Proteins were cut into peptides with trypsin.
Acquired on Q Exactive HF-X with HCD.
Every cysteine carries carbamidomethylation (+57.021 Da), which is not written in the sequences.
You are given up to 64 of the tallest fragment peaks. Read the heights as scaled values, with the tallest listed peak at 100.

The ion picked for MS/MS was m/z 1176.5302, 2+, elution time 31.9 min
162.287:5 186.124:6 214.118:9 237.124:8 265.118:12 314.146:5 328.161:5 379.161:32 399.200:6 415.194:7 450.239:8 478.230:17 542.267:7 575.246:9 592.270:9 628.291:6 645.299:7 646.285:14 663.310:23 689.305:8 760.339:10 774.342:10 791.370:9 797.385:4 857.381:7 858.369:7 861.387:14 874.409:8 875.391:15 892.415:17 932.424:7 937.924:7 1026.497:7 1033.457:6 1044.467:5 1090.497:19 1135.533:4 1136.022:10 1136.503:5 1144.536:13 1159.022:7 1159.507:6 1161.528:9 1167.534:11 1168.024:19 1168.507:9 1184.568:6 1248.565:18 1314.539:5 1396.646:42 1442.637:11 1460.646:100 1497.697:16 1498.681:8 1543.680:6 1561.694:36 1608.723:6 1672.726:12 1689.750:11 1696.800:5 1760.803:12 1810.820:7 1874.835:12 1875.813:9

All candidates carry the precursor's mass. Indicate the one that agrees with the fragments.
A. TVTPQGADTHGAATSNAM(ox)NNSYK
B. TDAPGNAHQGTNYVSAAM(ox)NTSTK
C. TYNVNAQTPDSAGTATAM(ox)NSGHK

C fits best. Matched b and y ions by option: 0 for A, 1 for B and 22 for C.

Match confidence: very high
Peak annotations:
y5 542.267
y6 +M(ox) 689.305
y7 +A 760.339
y8 +T 861.387
y9 +A 932.424
y11 +GT 1090.497
y12 +A 1161.528
y13 +S 1248.565
y15 +PD 1460.646
y16 +T 1561.694
y17 +Q 1689.750
y18 +A 1760.803
y19 +N 1874.835
y19^2 937.924
y21^2 +NV 1044.467
b2 +TY 265.118
b3 +N 379.161
b4 +V 478.230
b5 +N 592.270
b6 +A 663.310
b7 +Q 791.370
b8 +T 892.415
y8-CH4SO 797.385
y11-CH4SO 1026.497
y13-CH4SO 1184.568
y15-CH4SO 1396.646
y15-H2O 1442.637
y16-CH4SO 1497.697
y16-H2O 1543.680
y17-NH3 1672.726
y18-CH4SO 1696.800
b5-NH3 575.246
b6-H2O 645.299
b6-NH3 646.285
b7-NH3 774.342
b8-H2O 874.409
b8-NH3 875.391
a2 237.124
prec-CH4SO^2 1144.536
prec-H2O^2 1167.534
prec-NH3^2 1168.024
int NV-CO 186.124
int NV 214.118
int NAQ 314.146
int NVN 328.161
int NVNA 399.200
int NAQT 415.194